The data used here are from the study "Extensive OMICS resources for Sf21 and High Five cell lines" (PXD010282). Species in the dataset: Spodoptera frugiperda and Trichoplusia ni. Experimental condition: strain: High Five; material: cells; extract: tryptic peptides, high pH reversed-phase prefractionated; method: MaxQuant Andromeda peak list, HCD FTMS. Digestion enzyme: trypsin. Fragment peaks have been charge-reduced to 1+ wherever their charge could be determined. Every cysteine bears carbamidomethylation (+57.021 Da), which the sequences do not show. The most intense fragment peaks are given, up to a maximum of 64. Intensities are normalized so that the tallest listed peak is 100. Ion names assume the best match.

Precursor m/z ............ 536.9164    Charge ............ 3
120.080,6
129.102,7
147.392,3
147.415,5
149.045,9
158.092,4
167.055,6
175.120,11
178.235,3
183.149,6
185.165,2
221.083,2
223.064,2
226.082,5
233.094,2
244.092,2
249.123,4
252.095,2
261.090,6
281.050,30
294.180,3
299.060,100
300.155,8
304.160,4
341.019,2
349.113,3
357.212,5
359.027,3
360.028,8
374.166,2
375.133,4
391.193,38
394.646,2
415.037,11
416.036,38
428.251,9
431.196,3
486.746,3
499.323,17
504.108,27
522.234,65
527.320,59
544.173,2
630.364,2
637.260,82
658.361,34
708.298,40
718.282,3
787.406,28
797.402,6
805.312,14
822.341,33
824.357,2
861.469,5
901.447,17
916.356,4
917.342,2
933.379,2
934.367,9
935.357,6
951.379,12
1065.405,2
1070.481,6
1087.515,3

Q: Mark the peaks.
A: y1 +R at 175.120, y2 +E at 304.160, y3 +S at 391.193, y4 +M at 522.234, y5 +D at 637.260, y6 +A at 708.298, y7 +N at 822.341, y8 +E at 951.379, b3 +KVE at 357.212, b4 +A at 428.251, b5 +V at 527.320, b6 +M at 658.361, b7 +E at 787.406, b8 +N at 901.447, b9++ +A at 486.746, b10 +D at 1087.515, y1-NH3 at 158.092, y3-NH3 at 374.166, y7-NH3 at 805.312, y8-H2O at 933.379, y8-NH3 at 934.367, y9-NH3 at 1065.405, b10-NH3 at 1070.481, a5 at 499.323, a6 at 630.364, internal EN-H2O at 226.082, internal ME-CO at 233.094, internal EN at 244.092, internal ME at 261.090, internal VEA at 300.155, internal MEN at 375.133, internal EAVM at 431.196

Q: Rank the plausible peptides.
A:
1. KVEAVMENADMSER (prob. 0.99)

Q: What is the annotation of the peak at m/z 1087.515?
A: The peak at m/z 1087.515 is assigned to b10, which represents the first 10 residues (KVEAVMENAD), charge 1+.

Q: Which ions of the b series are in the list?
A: b3, b4, b5, b6, b7, b8, b9 and b10.

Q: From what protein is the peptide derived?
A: Putative rRNA methyltransferase (LOC118266731, A0A2H1VBU3, Spodoptera frugiperda), residues 744 to 757 (not unique: other genes encoding it, 1).

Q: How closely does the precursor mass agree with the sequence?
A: The calculated m/z equals 536.9167; accordingly, the error equals -0.6 ppm.